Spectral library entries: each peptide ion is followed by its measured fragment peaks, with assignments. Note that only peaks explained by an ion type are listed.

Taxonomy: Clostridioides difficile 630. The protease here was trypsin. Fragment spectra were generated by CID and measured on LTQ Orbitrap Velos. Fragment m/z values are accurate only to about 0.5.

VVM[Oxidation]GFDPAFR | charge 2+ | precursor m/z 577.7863
346.19,"19.7" "b3"
478.88,"100.0" "y8 2+"
490.33,"22.0" "y4"
532.36,"15.3" "b5-H2O"
550.27,"25.6" "b5"
551.19,"8.8" "b5 13C"
568.97,"99.1" "parent-H2O 2+"
605.35,"16.1" "y5"
665.40,"16.3" "b6"
752.47,"12.0" "y6"
809.40,"52.1" "y7"
810.43,"22.0" "y7 13C"
956.48,"22.8" "y8"
957.53,"11.0" "y8 13C"
Match confidence: 0.99

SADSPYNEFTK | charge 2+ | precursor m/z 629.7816
274.12,"5.5" "b3"
361.21,"13.1" "b4"
395.24,"5.3" "y3"
449.74,"12.3" "y7 2+"
506.33,"11.9" "y4-H2O"
524.33,"5.9" "y4"
541.94,"14.4" "y9-H2O 2+"
550.91,"12.6" "y9 2+"
620.98,"100.0" "parent-H2O 2+"
638.44,"4.6" "y5"
735.51,"11.8" "b7"
801.42,"5.8" "y6"
898.53,"61.9" "y7"
899.49,"18.6" "y7 13C"
985.57,"21.7" "y8"
986.54,"6.1" "y8 13C"
1011.59,"9.9" "b9"
1100.57,"22.1" "y9"
1101.59,"7.8" "y9 13C"
Match confidence: 0.99